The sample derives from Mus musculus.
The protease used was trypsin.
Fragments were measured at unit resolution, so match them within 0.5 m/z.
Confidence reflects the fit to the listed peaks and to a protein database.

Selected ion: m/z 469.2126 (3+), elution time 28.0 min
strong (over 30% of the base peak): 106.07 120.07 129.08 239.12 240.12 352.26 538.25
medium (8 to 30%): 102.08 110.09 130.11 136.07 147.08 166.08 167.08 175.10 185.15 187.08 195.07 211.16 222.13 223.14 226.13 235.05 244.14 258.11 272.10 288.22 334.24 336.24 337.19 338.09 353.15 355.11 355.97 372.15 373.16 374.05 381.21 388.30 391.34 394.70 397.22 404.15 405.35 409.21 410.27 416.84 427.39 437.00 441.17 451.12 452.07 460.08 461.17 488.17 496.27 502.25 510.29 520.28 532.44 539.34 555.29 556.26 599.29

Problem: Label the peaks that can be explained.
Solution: 106.07 (y1), 496.27 (y4), 239.12 (b2), 352.26 (b3), 409.21 (b4), 538.25 (b5), 391.34 (b7^2+), 211.16 (a2), 110.09 (immonium H), 120.07 (immonium F), 353.15 (b3 M+1), 410.27 (b4 M+1), 539.34 (b5 M+1)

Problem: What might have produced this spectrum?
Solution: {"THLGEQDEKDFS": "99%"}

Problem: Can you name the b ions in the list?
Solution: b2, b3, b4, b5 and b7.

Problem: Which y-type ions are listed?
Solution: y1 and y4.

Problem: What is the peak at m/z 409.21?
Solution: That peak, m/z 409.21, is b4: the first 4 residues (THLG), charge 1+.